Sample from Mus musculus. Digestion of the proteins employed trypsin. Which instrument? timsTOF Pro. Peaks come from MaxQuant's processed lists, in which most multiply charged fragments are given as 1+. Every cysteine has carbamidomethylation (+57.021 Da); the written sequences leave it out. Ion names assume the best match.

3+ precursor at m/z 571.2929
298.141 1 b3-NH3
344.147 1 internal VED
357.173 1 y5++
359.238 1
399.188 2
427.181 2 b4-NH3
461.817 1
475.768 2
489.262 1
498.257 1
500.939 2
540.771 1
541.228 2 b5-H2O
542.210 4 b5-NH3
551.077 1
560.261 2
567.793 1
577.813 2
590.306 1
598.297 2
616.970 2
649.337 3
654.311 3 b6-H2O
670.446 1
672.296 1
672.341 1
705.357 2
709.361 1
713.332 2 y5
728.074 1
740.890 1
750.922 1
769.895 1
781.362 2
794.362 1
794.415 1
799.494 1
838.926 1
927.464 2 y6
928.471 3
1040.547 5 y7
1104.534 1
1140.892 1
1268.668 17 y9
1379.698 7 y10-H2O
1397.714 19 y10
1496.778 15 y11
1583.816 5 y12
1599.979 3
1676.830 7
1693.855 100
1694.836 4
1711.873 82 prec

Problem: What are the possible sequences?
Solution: QSVEDILK[hydroxyisobutyryl]DHWQK
Reliability: strong, 90%